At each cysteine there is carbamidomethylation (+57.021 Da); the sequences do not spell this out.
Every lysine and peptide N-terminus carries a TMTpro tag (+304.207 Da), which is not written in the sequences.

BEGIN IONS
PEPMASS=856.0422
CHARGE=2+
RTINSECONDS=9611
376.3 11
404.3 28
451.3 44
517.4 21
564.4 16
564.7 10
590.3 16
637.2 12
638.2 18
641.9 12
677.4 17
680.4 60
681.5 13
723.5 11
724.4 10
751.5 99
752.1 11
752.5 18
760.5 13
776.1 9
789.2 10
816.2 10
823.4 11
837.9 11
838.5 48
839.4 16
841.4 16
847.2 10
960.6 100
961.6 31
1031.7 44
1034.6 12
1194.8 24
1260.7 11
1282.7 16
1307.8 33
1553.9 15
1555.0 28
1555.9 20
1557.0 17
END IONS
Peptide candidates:
1. VLYAPWLLK, almost certain
Modified residues: only the fixed ones | Monoisotopic mass: 1710.0729 Da | Error: -1.8 ppm | Matched intensity: 63% | Bonds covered: 7 of 8 | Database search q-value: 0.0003 | Protein: Major facilitator superfamily domain-containing protein 3 (MFSD3, Q96ES6) | Species: Homo sapiens
Fragment matches:
376.3: a1+
404.3: b1+
451.3: y1+
517.4: b2+
564.4: y2+
677.4: y3+
680.4: b3+
681.5: b3+ 13C
723.5: a4+
751.5: b4+
847.2: precursor-H2O++
960.6: y5+
961.6: y5+ 13C
1031.7: y6+
1034.6: b6+
1194.8: y7+
1260.7: b8+
1307.8: y8+

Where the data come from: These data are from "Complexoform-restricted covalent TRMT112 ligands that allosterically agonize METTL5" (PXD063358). Sample origin: Homo sapiens. The digesting enzyme was trypsin. Ion dissociation was performed by CID. Fragment masses are of low resolution, good to about 0.5 m/z.